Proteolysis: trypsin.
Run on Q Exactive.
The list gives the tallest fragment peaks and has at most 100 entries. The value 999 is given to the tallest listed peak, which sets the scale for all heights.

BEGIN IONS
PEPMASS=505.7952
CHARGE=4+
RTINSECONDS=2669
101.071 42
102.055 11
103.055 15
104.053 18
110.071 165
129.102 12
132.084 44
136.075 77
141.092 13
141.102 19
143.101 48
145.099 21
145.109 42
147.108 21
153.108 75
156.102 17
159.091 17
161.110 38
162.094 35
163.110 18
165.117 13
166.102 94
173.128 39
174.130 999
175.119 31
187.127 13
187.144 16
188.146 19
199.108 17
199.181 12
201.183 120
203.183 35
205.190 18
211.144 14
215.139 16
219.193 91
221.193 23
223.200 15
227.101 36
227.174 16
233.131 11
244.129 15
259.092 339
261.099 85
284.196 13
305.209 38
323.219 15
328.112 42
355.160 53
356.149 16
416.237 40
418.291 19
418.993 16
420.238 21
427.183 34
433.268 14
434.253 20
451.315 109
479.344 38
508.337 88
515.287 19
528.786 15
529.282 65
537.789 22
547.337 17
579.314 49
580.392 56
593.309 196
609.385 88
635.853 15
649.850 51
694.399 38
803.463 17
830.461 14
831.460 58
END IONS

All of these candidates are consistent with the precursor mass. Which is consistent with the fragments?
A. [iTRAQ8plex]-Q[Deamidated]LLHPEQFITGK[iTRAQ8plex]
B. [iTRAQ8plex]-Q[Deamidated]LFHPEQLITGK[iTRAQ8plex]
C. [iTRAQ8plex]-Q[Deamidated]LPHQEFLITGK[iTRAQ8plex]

Answer: B
Matched b and y ions by option: 6 for A, 11 for B and 7 for C.

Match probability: 0.90
Lower-ranked matches: [iTRAQ8plex]-Q[Deamidated]IFHPEQLITGK[iTRAQ8plex] (prob. 0.10)
Interpreted peaks under the best match: 593.309 b7++ | 110.071 imm(H) | 451.315 y1 | 609.385 y3 | 508.337 y2 | 529.282 b6++ | 831.460 b4 | 355.160 PEQ internal | 649.850 b8++ | 101.071 imm(Q) | 416.237 b4++ | 305.209 cleaved tag | 694.399 b3 | 434.253 b1 | 803.463 a4 | 547.337 b2 | 102.055 imm(E)